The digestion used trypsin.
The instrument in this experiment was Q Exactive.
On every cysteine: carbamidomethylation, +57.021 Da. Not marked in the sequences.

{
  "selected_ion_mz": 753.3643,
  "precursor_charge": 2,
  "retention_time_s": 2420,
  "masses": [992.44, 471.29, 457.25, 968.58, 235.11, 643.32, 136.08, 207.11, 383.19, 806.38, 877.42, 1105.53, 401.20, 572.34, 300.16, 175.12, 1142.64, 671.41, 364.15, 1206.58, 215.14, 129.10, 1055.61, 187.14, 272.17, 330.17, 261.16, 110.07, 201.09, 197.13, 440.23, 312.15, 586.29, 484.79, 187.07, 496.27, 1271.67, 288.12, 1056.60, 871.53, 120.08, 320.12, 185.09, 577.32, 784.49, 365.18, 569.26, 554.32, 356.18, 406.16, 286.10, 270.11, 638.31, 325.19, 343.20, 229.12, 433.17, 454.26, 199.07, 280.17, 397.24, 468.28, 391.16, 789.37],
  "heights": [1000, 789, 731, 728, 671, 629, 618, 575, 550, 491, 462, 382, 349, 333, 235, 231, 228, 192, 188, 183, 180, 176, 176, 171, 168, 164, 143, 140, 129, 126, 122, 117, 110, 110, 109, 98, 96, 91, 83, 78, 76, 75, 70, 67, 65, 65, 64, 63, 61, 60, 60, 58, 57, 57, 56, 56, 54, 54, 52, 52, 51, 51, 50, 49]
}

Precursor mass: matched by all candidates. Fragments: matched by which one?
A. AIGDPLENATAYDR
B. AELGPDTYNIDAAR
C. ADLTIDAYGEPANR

ADLTIDAYGEPANR, option C.

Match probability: 99%
Marked peaks: 136.08 [imm Y]; 175.12 [y1]; 187.07 [b2]; 187.14 [internal LT-CO]; 197.13 [internal LT-H2O]; 215.14 [internal LT]; 229.12 [internal DL]; 300.16 [b3]; 312.15 [internal DLT-H2O]; 330.17 [internal DLT]; 383.19 [b4-H2O]; 401.20 [b4]; 440.23 [y4-NH3]; 457.25 [y4]; 496.27 [b5-H2O]; 586.29 [y5]; 643.32 [y6]; 806.38 [y7]; 877.42 [y8]; 992.44 [y9]; 1105.53 [y10]; 1206.58 [y11]
Likely also present: YAESSPSIVTPLNK, charge 2, m/z 753.40; its peaks: 235.11 [b2]; 261.16 [y2]; 364.15 [b3]; 471.29 [y4]; 572.34 [y5]; 671.41 [y6]; 784.49 [y7]; 871.53 [y8]; 968.58 [y9]; 1055.61 [y10]; 1142.64 [y11]